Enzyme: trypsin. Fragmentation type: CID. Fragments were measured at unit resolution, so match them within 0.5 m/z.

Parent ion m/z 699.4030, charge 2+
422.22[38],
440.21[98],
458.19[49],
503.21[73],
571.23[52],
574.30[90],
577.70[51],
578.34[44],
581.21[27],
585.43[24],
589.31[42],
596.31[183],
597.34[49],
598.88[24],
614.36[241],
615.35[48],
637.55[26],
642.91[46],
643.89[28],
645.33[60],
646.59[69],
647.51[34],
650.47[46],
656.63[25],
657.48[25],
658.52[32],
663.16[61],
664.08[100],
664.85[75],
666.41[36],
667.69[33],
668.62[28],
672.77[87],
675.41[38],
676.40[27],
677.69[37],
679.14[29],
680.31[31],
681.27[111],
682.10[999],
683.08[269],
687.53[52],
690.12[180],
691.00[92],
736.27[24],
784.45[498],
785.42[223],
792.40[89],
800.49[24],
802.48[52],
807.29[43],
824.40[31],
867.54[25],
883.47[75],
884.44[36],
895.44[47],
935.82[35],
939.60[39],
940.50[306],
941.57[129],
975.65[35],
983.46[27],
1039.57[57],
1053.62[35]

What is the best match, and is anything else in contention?
GSVTIGVPLAPSTAK (very strong)

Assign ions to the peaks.
784.45 → y8
940.50 → y10
614.36 → b7
785.42 → y8 iso1
596.31 → b7-H2O
941.57 → y10 iso1
440.21 → b5-H2O
574.30 → y6
883.47 → y9
503.21 → y5
458.19 → b5
597.34 → b7-H2O iso1
615.35 → b7 iso1
895.44 → b10
884.44 → y9 iso1
1053.62 → y11
824.40 → b9
867.54 → a10